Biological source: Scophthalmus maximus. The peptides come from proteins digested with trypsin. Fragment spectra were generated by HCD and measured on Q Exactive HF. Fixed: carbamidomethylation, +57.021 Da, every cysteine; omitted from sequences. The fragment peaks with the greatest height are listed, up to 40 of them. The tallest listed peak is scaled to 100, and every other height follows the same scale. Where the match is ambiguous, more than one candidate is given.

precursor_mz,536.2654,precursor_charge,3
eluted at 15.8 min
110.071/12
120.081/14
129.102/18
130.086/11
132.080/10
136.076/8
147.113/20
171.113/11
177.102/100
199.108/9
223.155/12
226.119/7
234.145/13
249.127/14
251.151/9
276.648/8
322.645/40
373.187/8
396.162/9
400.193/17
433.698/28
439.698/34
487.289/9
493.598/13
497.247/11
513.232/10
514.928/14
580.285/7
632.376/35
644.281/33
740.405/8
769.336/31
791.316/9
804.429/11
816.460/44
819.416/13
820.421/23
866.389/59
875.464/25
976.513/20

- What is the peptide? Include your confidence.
  NREPM[+15.9949]M[+15.9949]PSPQFIK
Confidence in the match: 90%
Runners-up: none in contention

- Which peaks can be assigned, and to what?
  816.460 -> y7; 322.645 -> b5^2; 632.376 -> y5; 644.281 -> b5; 147.113 -> y1; 129.102 -> y1-18; 400.193 -> b3; 514.928 -> p-64^3; 120.081 -> imm F; 249.127 -> b4^2; 497.247 -> b4; 130.086 -> y1-17; 791.316 -> b6; 396.162 -> b6^2; 373.187 -> internal-PQF; 580.285 -> b5-64

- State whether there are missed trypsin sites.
  The chain stayed uncut after R2, which makes 1.

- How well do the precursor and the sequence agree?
  Calculation gives m/z 536.2621, hence an error of +6.2 ppm.

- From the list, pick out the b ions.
  b3, b4, b5 and b6.

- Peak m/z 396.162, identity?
  Ion: b6^2. m/z: 396.162. Corresponds to the first 6 residues (NREPMM), charge 2+.